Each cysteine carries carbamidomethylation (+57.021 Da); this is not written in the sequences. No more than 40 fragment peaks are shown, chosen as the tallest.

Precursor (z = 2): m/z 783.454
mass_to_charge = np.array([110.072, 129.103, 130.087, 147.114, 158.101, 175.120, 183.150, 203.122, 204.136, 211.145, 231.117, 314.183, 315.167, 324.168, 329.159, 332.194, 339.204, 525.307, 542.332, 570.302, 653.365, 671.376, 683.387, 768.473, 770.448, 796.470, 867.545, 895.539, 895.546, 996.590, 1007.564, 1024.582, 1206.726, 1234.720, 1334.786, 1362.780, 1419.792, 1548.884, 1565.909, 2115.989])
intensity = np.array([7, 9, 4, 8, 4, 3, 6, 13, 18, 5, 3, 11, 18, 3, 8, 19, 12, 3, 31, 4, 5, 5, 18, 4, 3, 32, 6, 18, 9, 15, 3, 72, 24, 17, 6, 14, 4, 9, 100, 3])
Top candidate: RGDVAALIVEPIQGK
Confidence in the match: 99%
Lower-ranked matches: n/a
PTMs: none | Theoretical neutral mass: 1564.8937 Da | Bonds covered: 9 of 14 | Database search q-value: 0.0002 | Source protein: Putrescine aminotransferase (patA1, A0ABY3YVX3) | Residues: 194-208 | Organism: Streptomyces rimosus | Precursor neutral mass: 1564.893 Da
Fragment ions: y1-H2O 129.103, y1-NH3 130.087, y1 147.114, int PI-CO 183.150, y2 204.136, int PI 211.145, y3-H2O 314.183, y3-NH3 315.167, b3 329.159, y3 332.194, int PIQ 339.204, y5-NH3 525.307, y5 542.332, b6 570.302, y6-H2O 653.365, y6 671.376, b7 683.387, a8 768.473, y7 770.448, b8 796.470, a9 867.545, b9 895.539, a10 996.590, b10-NH3 1007.564, b10 1024.582, a12 1206.726, b12 1234.720, y13-H2O 1334.786, b13 1362.780, b14 1419.792, precursor 1565.909

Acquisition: Organism of origin: Streptomyces rimosus subsp. rimosus. Peptides were generated by digestion with trypsin. The instrument used was Q Exactive HF. Note that fragments of known charge are reported as if singly charged.